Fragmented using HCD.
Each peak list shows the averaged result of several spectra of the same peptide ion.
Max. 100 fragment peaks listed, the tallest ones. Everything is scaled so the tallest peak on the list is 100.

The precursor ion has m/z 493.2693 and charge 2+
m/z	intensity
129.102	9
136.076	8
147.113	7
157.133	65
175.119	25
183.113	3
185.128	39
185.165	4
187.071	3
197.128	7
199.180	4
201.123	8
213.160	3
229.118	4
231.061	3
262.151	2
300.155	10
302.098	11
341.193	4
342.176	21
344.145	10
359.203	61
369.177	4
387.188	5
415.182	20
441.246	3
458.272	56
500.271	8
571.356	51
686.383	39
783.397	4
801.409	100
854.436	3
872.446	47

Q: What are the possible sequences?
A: LADDIVPSR
P(correct): 0.99

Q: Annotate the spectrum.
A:
y7 801.409
a2 157.133
y3 359.203
y4 458.272
y5 571.356
y8 872.446
b2 185.128
y6 686.383
y1 175.119
y3-NH3 342.176
b4 415.182
int. ADD 302.098
b3 300.155
int. DDI 344.145
int. DI-CO 201.123
int. VP 197.128
a4 387.188
y7-H2O 783.397
y3-H2O 341.193
int. DI 229.118
int. IV-CO 185.165
y8-H2O 854.436
int. AD 187.071
int. DD 231.061
y4-NH3 441.246
int. IV 213.160
y2 262.151

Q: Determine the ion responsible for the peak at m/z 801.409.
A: That's y7 at m/z 801.409, in other words the last 7 residues (DDIVPSR), charge 1+.